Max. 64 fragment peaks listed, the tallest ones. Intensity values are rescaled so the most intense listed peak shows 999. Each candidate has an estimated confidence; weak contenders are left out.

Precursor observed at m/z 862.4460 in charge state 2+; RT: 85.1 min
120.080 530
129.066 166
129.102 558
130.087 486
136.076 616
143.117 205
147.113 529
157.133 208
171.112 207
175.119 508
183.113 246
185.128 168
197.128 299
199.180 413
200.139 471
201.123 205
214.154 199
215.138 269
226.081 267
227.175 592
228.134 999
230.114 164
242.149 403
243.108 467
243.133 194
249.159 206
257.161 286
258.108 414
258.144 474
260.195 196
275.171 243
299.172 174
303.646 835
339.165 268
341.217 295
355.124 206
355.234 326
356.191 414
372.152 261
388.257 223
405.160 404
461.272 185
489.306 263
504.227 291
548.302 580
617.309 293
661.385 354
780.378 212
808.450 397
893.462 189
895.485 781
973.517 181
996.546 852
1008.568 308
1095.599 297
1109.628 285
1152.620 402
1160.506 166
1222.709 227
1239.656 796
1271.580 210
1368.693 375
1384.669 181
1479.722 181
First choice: INQESGSLSFLSNSLK
Chance of being right: 99%
Modified residues: none | Intensity explained: 44% | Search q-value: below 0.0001 | Protein's organism: Homo sapiens | Residues whose order the peaks leave open: I1-N2, N13-S14
Interpreted peaks: 228.134 b2+; 1239.656 y12+; 895.485 y8+; 548.302 y5+; 129.102 y1-H2O+; 120.080 F immonium; 147.113 y1+; 130.087 y1-NH3+; 258.144 int(GSL); 200.139 a2+; 356.191 b3+; 1152.620 y11+; 808.450 y7+; 1368.693 y13+; 661.385 y6+; 1008.568 y9+; 1095.599 y10+; 339.165 b3-NH3+; 372.152 int(NQE); 260.195 y2+; 461.272 y4+; 1479.722 y14-NH3+

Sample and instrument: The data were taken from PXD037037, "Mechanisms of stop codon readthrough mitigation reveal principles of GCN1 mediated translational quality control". Species listed for the study: Caenorhabditis elegans and Homo sapiens. Peptides were generated by digestion with trypsin. Which instrument and fragmentation? Q Exactive HF and HCD.